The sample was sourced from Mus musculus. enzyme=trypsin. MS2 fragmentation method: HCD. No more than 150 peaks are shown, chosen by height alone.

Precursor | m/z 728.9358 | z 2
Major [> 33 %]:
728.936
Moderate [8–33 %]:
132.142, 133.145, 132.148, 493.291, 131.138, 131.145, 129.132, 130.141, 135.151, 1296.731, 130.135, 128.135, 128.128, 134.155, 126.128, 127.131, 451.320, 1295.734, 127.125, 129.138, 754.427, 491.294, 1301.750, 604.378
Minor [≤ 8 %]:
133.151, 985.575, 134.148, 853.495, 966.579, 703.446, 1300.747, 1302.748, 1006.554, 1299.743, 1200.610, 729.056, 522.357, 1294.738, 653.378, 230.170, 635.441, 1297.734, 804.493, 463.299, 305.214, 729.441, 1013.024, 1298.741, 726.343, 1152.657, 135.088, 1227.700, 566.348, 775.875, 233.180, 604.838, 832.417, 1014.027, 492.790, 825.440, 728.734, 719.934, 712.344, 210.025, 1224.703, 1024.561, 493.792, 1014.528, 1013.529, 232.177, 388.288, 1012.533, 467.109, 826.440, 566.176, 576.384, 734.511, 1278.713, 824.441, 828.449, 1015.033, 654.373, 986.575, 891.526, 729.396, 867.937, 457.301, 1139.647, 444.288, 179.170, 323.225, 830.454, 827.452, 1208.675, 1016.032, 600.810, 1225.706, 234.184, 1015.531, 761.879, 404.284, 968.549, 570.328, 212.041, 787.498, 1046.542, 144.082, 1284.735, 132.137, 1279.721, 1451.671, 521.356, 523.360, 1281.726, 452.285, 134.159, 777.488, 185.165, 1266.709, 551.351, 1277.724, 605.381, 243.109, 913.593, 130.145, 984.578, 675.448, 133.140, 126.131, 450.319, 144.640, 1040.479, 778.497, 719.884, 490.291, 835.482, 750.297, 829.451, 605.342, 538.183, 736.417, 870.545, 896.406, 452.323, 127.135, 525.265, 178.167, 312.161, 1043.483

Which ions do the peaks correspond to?
| m/z | ion |
|---|---|
| 126.128 | tag reporter |
| 126.131 | tag reporter |
| 127.125 | tag reporter |
| 127.131 | tag reporter |
| 127.135 | tag reporter |
| 128.128 | tag reporter |
| 128.135 | tag reporter |
| 129.132 | tag reporter |
| 129.138 | tag reporter |
| 130.135 | tag reporter |
| 130.141 | tag reporter |
| 130.145 | tag reporter |
| 131.138 | tag reporter |
| 131.145 | tag reporter |
| 132.137 | tag reporter |
| 132.142 | tag reporter |
| 132.148 | tag reporter |
| 133.140 | tag reporter |
| 133.145 | tag reporter |
| 133.151 | tag reporter |
| 134.148 | tag reporter |
| 134.155 | tag reporter |
| 134.159 | tag reporter |
| 135.151 | tag reporter |
| 305.214 | whole tag |
| 451.320 | y1+ |
| 452.323 | y1+ isotope |
| 463.299 | a1+ |
| 491.294 | b1+ |
| 566.348 | y2+ |
| 576.384 | a2+ |
| 604.378 | b2+ |
| 605.381 | b2+ isotope |
| 653.378 | y3+ |
| 675.448 | a3+ |
| 703.446 | b3+ |
| 719.934 | p-H2O++ |
| 728.936 | p++ |
| 729.441 | p++ isotope |
| 736.417 | y4-H2O+ |
| 754.427 | y4+ |
| 804.493 | b4+ |
| 835.482 | y5-H2O+ |
| 853.495 | y5+ |
| 891.526 | b5+ |
| 966.579 | y6+ |
| 1006.554 | b6+ |

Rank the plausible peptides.
[TMTpro]-WIVTSDK[TMTpro]
Estimated confidence: 0.99